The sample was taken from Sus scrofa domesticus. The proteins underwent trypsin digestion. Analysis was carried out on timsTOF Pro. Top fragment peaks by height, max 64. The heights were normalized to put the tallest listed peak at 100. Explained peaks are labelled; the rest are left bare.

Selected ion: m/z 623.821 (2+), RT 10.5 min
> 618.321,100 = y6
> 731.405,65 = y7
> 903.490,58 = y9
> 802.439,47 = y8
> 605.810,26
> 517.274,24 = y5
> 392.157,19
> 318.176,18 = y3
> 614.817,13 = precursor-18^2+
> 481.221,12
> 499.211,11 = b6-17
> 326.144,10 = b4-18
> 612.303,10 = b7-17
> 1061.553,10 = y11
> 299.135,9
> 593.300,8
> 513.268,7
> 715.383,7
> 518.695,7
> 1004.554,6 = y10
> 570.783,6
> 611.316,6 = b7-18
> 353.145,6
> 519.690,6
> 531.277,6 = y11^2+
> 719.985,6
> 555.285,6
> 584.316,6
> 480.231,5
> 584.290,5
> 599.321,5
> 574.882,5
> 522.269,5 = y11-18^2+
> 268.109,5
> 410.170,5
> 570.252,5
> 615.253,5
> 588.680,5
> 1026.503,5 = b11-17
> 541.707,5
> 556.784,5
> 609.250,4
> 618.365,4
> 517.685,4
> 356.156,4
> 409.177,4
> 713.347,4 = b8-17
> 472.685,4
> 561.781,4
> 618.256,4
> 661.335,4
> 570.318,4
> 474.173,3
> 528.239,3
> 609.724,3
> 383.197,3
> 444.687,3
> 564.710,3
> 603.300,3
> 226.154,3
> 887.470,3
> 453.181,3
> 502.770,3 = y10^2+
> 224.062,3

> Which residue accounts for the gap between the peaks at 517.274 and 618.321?
Observed 101.047, residue mass 101.048, matched to threonine (T).

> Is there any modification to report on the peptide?
No, none to report.

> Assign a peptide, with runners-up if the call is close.
ANGTTALTAQNGK [99%]

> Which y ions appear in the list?
y3, y5, y6, y7, y8, y9, y10 and y11.

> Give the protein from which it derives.
Nucleolar and coiled-body phosphoprotein 1 isoform 3 (A0A480HP04), residues 554 to 566; it is shared, with other genes numbering 7.